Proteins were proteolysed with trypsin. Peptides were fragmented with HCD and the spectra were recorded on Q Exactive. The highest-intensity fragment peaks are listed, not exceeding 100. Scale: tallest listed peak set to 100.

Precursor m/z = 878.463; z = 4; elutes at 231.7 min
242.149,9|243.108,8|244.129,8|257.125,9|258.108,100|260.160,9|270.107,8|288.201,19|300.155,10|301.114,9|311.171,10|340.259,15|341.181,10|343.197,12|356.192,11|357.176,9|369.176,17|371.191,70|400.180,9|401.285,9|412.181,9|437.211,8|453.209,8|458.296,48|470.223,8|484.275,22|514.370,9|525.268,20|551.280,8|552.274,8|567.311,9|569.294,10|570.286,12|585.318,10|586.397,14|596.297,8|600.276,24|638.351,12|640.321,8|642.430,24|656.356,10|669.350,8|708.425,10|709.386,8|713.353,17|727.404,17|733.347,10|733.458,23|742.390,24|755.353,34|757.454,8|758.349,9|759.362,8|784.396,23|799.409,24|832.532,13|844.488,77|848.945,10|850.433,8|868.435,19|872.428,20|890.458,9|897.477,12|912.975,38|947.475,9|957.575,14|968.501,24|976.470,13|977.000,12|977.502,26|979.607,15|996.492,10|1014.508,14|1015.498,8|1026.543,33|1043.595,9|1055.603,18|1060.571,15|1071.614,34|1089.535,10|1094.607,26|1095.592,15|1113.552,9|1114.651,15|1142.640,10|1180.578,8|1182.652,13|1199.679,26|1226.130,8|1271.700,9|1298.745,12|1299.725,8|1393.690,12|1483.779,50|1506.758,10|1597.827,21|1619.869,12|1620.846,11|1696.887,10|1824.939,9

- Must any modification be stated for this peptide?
  No reportable modification.

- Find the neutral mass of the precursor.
  By the relation M = (m/z − 1.00728) × 4, M is 3509.823 Da.

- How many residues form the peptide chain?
  Residues: 33.

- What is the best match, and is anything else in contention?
  DAALITAAYGLGENVVQGAVNPDEYFVFKPTLK
Certainty: 99%

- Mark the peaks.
  458.296: y4+, 586.397: y5+, 733.458: y6+, 832.532: y7+, 979.607: y8+, 1142.640: y9+, 1271.700: y10+, 1483.779: y12+, 742.390: y12++, 1597.827: y13+, 799.409: y13++, 1696.887: y14+, 848.945: y14++, 1824.939: y16+, 912.975: y16++, 977.000: y17++, 1026.543: y18++, 1226.130: y22++, 258.108: b3+, 371.191: b4+, 484.275: b5+, 585.318: b6+, 656.356: b7+, 727.404: b8+, 890.458: b9+, 947.475: b10+, 1060.571: b11+, 968.501: y17-NH3++, 567.311: b6-H2O+, 638.351: b7-H2O+, 709.386: b8-H2O+, 343.197: a4+, 244.129: TAA internal, 257.125: QGA internal, 300.155: LGE internal, 301.114: GEN internal, 311.171: VNP internal, 356.192: VQGA internal, 357.176: GLGE internal, 400.180: GENV internal, 977.502: y17++ isotope

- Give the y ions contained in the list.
  y4, y5, y6, y7, y8, y9, y10, y12, y13, y14, y16, y17, y18 and y22.

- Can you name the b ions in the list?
  b3, b4, b5, b6, b7, b8, b9, b10 and b11.